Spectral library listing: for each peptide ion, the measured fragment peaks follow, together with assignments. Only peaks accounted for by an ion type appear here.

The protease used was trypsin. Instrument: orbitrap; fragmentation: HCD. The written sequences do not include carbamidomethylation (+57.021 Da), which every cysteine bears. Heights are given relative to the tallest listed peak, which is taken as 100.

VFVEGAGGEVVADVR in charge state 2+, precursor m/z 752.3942
120.081 40 Imm-F
219.151 76 a_2
247.144 100 b_2
274.189 54 y_2
346.215 22 b_3
658.394 20 y_6
844.459 20 y_8
901.475 82 y_9
972.508 20 y_10
1029.532 100 y_11
1158.571 49 y_12
1257.640 35 y_13
Est. probability: 0.99

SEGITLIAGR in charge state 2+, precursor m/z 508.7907
187.072 27 EG internal
189.088 43 a_2
217.082 41 b_2
272.159 16 GIT internal
274.104 45 b_3
303.179 26 y_3
416.263 16 y_4
529.342 21 y_5
630.394 100 y_6
800.499 60 y_8
Est. probability: 0.99

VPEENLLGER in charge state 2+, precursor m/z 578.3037
169.133 17 a_2
199.108 18 PE-CO internal
227.104 18 PE internal
361.184 22 y_3
474.266 18 y_4
520.265 11 y_9-NH3²⁺
528.768 100 y_9²⁺
701.395 19 y_6
830.445 46 y_7
959.471 41 y_8
1056.526 24 y_9
Est. probability: 0.99